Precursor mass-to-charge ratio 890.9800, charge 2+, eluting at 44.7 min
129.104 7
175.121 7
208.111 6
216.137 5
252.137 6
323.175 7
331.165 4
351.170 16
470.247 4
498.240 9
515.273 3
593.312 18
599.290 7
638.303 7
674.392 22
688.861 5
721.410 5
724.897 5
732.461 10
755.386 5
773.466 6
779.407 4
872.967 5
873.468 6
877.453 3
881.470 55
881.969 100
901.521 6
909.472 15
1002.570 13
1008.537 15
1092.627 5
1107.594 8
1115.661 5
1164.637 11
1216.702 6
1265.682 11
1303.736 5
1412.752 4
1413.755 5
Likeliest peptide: SKDFSTLTQVPSTTIR
P(correct): 90%
Mods: none | Elemental formula: C77H129N21O27 | Calculated mass: 1779.9367 Da | Precursor mass error: +4.9 ppm | Explained intensity: 19% | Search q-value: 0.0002 | From protein: Redox-sensing transcriptional repressor Rex (rex, A0AAW9K346) | Measured neutral mass: 1779.945 Da | Residues whose order the peaks leave open: S1-K2, P11-I15
Matched peaks: y1 at 175.121, b2 at 216.137, b3 at 331.165, y6 at 674.392, y7 at 773.466, b7 at 779.407, y8 at 901.521, y9 at 1002.570, y10 at 1115.661, y11 at 1216.702, y12 at 1303.736
Probable second peptide in the scan: QPAAFTGVVGMKPTYGR [z=2] - y5 at 593.312, y6 at 721.410, y8 at 909.472, y9 at 1008.537, y11 at 1164.637, y12 at 1265.682, y13 at 1412.752

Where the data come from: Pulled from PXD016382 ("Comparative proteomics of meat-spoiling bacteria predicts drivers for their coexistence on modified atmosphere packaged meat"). Sample details: material: bacterial cells; medium: meat simulation medium; time: exponential growth phase. The peptides result from digestion with trypsin. Note that the data were acquired on Q Exactive HF-X with HCD fragmentation.